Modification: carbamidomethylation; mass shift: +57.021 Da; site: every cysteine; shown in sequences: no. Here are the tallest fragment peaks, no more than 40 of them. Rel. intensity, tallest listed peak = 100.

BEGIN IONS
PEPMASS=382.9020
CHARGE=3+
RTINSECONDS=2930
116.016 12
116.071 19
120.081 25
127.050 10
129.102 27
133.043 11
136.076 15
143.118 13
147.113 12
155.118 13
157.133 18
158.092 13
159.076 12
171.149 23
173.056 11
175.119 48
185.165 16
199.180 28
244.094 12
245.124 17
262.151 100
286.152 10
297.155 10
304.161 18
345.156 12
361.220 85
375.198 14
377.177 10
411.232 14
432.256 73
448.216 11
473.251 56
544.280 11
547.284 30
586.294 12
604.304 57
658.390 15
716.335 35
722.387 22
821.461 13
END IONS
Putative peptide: LIVVNKSM(ox)VK, fairly confident, 90%
Molecular formula: C51H95N13O14S
Error: -0.0 ppm
Protein match: Mitochondrial inner membrane m-AAA protease component YTA12 (YTA12, P40341)
Observed mass: 1145.684 Da
Annotation:
129.102	y1-H2O
147.113	y1
199.180	a2
411.232	y7(2+)
658.390	y6-CH4SO
722.387	y6
821.461	y7
Probable co-eluting peptide: KSWAAGDAVSR (3+), giving y1 175.119, y2 262.151, y3 361.220, y4 432.256, b4 473.251, y5 547.284, y6 604.304, b7 716.335

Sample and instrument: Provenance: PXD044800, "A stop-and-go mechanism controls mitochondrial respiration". The sample originates from Saccharomyces cerevisiae. Recorded for this sample: material: mitochondria. Proteolysis was carried out with trypsin. Instrument used: Orbitrap Exploris 480.